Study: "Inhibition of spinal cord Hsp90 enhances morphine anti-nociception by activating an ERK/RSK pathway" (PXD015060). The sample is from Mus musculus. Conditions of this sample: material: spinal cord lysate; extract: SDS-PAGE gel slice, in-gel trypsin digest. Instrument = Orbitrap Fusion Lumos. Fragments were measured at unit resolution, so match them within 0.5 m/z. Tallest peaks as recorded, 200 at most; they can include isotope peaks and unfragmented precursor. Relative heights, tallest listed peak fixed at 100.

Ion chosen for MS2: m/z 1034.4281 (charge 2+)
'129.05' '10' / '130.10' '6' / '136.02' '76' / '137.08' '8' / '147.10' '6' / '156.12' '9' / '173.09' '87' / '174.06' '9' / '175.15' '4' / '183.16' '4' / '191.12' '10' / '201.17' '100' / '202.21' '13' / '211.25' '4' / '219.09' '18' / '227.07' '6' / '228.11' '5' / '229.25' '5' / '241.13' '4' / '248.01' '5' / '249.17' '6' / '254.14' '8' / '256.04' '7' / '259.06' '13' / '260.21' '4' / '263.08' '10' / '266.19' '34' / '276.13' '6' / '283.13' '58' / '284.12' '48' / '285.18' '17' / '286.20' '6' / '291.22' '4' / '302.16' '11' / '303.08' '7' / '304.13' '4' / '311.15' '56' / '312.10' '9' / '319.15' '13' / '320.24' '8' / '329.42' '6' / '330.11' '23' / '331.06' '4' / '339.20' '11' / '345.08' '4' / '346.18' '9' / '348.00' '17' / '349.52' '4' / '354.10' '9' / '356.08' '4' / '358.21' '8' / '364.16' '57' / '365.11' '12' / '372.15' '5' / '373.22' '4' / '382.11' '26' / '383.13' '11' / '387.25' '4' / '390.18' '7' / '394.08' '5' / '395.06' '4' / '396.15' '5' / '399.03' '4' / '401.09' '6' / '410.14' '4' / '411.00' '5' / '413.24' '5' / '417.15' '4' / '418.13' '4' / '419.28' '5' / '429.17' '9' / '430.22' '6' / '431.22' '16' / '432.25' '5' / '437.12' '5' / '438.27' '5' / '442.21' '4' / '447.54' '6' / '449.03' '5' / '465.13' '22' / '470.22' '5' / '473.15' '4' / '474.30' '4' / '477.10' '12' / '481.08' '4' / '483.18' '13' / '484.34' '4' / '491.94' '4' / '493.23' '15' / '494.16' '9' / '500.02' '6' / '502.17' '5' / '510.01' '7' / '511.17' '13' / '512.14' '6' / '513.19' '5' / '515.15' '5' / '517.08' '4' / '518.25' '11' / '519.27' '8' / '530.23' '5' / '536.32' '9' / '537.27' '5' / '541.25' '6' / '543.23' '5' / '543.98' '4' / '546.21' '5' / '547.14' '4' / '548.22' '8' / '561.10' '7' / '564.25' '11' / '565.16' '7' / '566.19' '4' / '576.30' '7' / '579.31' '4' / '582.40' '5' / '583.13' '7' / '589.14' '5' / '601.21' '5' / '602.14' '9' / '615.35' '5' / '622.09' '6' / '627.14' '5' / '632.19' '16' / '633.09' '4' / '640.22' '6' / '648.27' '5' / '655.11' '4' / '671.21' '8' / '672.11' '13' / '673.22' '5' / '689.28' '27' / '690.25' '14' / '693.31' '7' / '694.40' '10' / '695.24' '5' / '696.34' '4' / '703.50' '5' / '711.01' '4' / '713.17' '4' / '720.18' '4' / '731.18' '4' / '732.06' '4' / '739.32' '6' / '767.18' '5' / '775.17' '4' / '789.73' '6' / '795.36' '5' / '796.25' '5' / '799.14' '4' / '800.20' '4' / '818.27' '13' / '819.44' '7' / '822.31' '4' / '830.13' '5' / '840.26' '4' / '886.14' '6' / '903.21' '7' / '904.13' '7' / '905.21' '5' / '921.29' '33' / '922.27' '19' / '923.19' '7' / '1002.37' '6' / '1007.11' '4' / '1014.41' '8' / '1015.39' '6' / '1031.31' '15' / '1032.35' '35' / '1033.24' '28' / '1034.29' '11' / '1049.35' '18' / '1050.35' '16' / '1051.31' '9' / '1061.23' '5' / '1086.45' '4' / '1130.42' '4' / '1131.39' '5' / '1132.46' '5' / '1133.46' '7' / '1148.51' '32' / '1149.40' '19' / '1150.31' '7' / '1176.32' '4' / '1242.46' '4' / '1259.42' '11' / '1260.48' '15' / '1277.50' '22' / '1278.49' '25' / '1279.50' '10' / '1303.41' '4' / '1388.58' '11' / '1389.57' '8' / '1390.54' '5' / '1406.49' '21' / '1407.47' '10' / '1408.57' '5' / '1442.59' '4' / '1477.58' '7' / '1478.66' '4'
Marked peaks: {"147.10": "y1 +K", "284.12": "y2 +H", "431.22": "y3 +F", "518.25": "y4 +S", "632.19": "y5 +N", "689.28": "y6 +G", "818.27": "y7 +E", "921.29": "y8 +C", "1049.35": "y9 +Q", "1148.51": "y10 +V", "1277.50": "y11 +E", "1406.49": "y12 +E", "1477.58": "y13 +A", "129.05": "y1-H2O", "266.19": "y2-H2O", "1032.35": "y9-NH3", "1131.39": "y10-NH3", "1260.48": "y11-NH3", "1388.58": "y12-H2O", "183.16": "b2-H3PO4", "263.08": "b2-H2O", "346.18": "b3-H3PO4", "493.23": "b4-H3PO4", "564.25": "b5-H3PO4", "693.31": "b6-H3PO4", "822.31": "b7-H3PO4", "136.02": "imm(Y)", "432.25": "y3 13C", "633.09": "y5 13C", "690.25": "y6 13C", "819.44": "y7 13C", "922.27": "y8 13C", "1033.24": "y9-NH3 13C", "1149.40": "y10 13C", "1407.47": "y12 13C", "1478.66": "y13 13C"}
Top candidate: T(+79.97)VYFAEEVQCEGNSFHK
Est. probability: 99%
Chemical formula: C88H127N22O32PS | Error: -1.4 ppm | Bond coverage: 13 of 16 | From protein: Cysteine and glycine-rich protein 1 (Csrp1, P97315) | Organism: Mus musculus